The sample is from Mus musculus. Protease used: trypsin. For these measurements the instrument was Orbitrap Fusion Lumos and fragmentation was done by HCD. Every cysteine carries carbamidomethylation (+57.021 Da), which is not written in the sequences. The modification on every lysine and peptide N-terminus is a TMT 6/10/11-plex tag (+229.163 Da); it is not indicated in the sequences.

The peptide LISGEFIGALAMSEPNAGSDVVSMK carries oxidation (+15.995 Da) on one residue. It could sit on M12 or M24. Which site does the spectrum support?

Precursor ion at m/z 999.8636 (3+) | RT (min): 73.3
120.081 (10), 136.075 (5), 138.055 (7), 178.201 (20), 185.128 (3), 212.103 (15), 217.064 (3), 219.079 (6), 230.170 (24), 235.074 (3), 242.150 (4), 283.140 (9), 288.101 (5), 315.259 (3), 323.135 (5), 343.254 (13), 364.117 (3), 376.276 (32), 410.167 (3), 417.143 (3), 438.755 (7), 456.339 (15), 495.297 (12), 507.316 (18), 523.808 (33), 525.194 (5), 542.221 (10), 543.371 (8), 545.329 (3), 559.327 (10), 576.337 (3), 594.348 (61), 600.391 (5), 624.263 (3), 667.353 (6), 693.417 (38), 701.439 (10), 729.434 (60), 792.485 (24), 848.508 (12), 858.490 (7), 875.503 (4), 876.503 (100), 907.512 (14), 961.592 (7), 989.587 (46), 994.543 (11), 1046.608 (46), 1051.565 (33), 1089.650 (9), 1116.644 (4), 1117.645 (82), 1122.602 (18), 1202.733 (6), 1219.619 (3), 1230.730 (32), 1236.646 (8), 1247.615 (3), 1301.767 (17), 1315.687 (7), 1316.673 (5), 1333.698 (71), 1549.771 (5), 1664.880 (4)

M12 fits y3 at 594.348, y4 at 693.417 and y11 at 1333.698; the alternative, M24, fails to. Site: M12. Peptide: LISGEFIGALAM[Oxidation]SEPNAGSDVVSMK.

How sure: confident
Matched peaks: 376.28: y1 +K | 507.32: y2 +M | 594.35: y3 +S | 693.42: y4 +V | 792.49: y5 +V | 907.51: y6 +D | 994.54: y7 +S | 1051.57: y8 +G | 1122.60: y9 +A | 1236.65: y10 +N | 1333.70: y11 +P | 667.35: y11^2+ | 1549.77: y13 +SE | 343.25: b1 +L | 456.34: b2 +I | 543.37: b3 +S | 600.39: b4 +G | 729.43: b5 +E | 876.50: b6 +F | 989.59: b7 +I | 1046.61: b8 +G | 1117.65: b9 +A | 1230.73: b10 +L | 1301.77: b11 +A | 1664.88: b14 +M[Oxidation]SE | 576.34: y3-H2O | 1219.62: y10-NH3 | 1315.69: y11-H2O | 1316.67: y11-NH3 | 858.49: b6-H2O | 315.26: a1 | 701.44: a5 | 848.51: a6 | 961.59: a7 | 1089.65: a9 | 1202.73: a10 | 185.13: int AL | 212.10: int PN | 217.06: int M[Oxidation]S-H2O | 219.08: int AM[Oxidation] | 235.07: int M[Oxidation]S | 242.15: int IGA | 283.14: int PNA | 364.12: int M[Oxidation]SE | 542.22: int PNAGSD | 120.08: immonium F | 230.17: tag ion